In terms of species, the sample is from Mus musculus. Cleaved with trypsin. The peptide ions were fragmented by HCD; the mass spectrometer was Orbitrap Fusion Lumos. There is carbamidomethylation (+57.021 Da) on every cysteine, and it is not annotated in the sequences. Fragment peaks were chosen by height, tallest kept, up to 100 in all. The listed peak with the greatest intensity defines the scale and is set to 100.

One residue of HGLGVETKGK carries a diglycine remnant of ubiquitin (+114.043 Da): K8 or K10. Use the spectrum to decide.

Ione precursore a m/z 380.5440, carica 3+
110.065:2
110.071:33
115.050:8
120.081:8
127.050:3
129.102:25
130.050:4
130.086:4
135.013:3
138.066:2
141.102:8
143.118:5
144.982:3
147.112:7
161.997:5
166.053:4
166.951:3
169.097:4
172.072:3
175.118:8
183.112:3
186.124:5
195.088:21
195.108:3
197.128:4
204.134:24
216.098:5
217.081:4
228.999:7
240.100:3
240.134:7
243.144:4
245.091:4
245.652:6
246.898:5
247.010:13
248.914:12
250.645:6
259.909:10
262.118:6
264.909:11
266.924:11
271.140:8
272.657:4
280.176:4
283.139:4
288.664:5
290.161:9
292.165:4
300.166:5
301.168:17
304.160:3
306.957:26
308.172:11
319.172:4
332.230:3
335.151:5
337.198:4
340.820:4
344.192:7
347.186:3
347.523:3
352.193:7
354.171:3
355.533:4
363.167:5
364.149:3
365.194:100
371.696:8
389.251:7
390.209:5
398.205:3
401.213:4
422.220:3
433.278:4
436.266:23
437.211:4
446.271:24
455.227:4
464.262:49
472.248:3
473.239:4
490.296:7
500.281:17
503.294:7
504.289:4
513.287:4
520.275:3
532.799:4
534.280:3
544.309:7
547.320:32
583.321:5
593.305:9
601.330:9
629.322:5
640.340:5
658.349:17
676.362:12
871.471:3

The signal assigned to y1 at 147.112 and y2 at 204.134 is compatible with K8 and not with K10. The site of modification is K8; the peptide is HGLGVETK(gg)GK.

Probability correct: 0.99
Peaks accounted for: 147.112 (y1), 204.134 (y2), 446.271 (y3), 547.320 (y4), 676.362 (y5), 195.088 (b2), 308.172 (b3), 365.194 (b4), 464.262 (b5), 593.305 (b6), 129.102 (y1-H2O), 130.086 (y1-NH3), 186.124 (y2-H2O), 658.349 (y5-H2O), 290.161 (b3-H2O), 347.186 (b4-H2O), 280.176 (a3), 337.198 (a4), 436.266 (a5), 300.166 (internal K(gg)G), 344.192 (internal TK(gg)), 401.213 (internal TK(gg)G), 455.227 (internal ETK(gg)-H2O), 473.239 (internal ETK(gg)), 110.071 (immonium H)